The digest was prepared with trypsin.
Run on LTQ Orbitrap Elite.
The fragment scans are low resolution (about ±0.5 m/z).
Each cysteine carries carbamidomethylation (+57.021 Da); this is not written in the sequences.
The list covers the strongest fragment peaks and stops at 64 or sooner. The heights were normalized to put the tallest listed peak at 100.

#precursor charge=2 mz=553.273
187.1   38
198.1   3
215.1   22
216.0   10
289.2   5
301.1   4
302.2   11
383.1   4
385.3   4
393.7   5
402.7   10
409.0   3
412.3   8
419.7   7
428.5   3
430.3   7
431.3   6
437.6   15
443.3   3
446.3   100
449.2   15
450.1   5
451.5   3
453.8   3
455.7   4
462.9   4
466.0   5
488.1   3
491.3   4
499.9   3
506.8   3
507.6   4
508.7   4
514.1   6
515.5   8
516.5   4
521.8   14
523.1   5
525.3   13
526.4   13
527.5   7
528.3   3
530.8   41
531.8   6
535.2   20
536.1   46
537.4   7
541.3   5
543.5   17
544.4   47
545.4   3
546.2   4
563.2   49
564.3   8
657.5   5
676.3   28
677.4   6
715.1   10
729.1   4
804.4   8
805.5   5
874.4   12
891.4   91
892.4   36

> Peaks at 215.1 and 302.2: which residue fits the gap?
Observed difference: 87.1. Matching residue: serine (S). Residue mass: 87.0.

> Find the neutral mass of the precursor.
Subtract 1.00728 from the m/z and multiply the result by 2: 1104.531 Da.

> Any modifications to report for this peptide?
No, none to report.

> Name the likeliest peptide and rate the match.
1. TISQLNCNR - 99%

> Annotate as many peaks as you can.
[(187.1, "a2"), (215.1, "b2"), (289.2, "y2"), (302.2, "b3"), (402.7, "y6 2+"), (412.3, "b4-H2O"), (430.3, "b4"), (446.3, "y7 2+"), (449.2, "y3"), (450.1, "y3 isotope"), (525.3, "b5-H2O"), (543.5, "b5"), (544.4, "prec-H2O 2+"), (546.2, "y4-NH3"), (563.2, "y4"), (564.3, "y4 isotope"), (676.3, "y5"), (677.4, "y5 isotope"), (804.4, "y6"), (805.5, "y6 isotope"), (874.4, "y7-NH3"), (891.4, "y7"), (892.4, "y7 isotope")]

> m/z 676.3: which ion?
The peak at m/z 676.3 is the ion y5, which here means the last 5 residues (LNCNR), charge 1+.

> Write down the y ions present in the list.
y2, y3, y4, y5, y6 and y7.

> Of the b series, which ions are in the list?
b2, b3, b4 and b5.